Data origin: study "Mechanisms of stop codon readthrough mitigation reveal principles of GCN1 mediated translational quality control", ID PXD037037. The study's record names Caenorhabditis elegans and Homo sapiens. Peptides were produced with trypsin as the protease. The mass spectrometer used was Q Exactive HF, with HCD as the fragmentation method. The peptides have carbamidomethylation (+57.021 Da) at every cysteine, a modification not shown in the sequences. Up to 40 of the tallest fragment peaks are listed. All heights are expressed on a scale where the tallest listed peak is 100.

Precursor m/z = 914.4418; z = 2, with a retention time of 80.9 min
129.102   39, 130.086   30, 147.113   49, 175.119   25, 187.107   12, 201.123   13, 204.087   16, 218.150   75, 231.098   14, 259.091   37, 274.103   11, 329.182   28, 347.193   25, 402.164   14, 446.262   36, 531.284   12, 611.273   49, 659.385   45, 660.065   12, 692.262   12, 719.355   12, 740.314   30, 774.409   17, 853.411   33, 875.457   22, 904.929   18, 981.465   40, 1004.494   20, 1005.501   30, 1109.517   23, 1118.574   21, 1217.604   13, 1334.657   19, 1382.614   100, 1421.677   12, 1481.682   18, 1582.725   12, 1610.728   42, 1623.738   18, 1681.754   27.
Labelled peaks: 1382.614 [b12]; 218.150 [y2]; 611.273 [b5]; 147.113 [y1]; 1610.728 [b14]; 981.465 [b8]; 129.102 [y1-H2O]; 446.262 [y4]; 853.411 [b7]; 130.086 [y1-NH3]; 740.314 [b6]; 329.182 [y3-H2O]; 1681.754 [b15]; 347.193 [y3]; 1109.517 [b9]; 1481.682 [b13]; 402.164 [QSAD internal]; 1217.604 [y11]; 201.123 [y2-NH3]; 1582.725 [a14]; 719.355 [y7]; 274.103 [SAD internal]
Peptide: (pyro)-QREVDELQQSADVEAK - very high
Formula: C75H122N22O31; Calculated mass: 1826.8646 Da; Precursor mass error: +2.4 ppm; Explained intensity: 67%; Bond coverage: 9 of 15; Species: Caenorhabditis elegans; Neutral mass: 1826.869 Da